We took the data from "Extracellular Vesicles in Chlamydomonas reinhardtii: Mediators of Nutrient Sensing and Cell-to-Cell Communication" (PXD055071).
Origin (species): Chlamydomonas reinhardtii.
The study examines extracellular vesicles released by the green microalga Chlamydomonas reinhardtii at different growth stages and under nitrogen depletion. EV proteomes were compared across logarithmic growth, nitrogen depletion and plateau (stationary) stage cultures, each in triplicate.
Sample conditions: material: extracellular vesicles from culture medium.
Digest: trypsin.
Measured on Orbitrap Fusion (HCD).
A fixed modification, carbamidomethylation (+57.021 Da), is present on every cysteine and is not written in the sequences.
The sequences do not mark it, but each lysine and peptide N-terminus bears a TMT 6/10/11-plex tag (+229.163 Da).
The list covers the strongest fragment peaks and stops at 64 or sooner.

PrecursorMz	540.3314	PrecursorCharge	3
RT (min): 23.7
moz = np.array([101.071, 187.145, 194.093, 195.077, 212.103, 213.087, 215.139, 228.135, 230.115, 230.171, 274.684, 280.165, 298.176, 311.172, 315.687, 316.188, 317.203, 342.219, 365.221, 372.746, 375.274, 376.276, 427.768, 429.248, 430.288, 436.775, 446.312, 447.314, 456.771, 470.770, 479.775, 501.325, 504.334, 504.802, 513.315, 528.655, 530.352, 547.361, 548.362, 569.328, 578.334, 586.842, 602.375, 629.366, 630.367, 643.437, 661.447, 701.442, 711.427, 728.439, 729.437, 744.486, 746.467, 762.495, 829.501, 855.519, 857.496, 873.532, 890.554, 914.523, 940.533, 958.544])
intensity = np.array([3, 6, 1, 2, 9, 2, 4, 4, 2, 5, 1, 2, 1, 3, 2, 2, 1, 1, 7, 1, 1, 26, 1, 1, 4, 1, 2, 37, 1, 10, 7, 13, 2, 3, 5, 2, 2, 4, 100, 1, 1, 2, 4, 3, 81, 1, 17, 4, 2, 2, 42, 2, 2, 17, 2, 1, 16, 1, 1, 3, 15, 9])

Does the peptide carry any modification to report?
No, none to report.

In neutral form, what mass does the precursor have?
In daltons, 1617.972, from (m/z − 1.00728) × 3.

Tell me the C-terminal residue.
The residue is lysine (K).

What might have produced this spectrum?
SLAEVQTITAK
Est. probability: 99%
Runners-up: none

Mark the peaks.
101.071 is imm Q, 187.145 is int TI-CO, 212.103 is int QT-H2O, 215.139 is int TI, 228.135 is int VQ, 230.115 is int QT, 230.171 is whole tag, 274.684 is y3++, 298.176 is int TIT-H2O, 316.188 is int TIT, 317.203 is b1, 372.746 is y5-H2O++, 376.276 is y1, 430.288 is b2, 436.775 is y6-H2O++, 447.314 is y2, 501.325 is b3, 530.352 is y3-H2O, 548.362 is y3, 586.842 is y9-NH3++, 602.375 is a4, 630.367 is b4, 643.437 is y4-H2O, 661.447 is y4, 701.442 is a5, 711.427 is b5-H2O, 729.437 is b5, 744.486 is y5-H2O, 762.495 is y5, 829.501 is a6, 857.496 is b6, 873.532 is y6-NH3, 890.554 is y6, 940.533 is b7-H2O, 958.544 is b7

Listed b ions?
b1, b2, b3, b4, b5, b6 and b7.

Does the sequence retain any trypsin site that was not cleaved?
None were missed.

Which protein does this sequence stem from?
Fibrocystin-L (CHLRE_07g340450v5, A0A2K3DKH4), residues 490 to 500.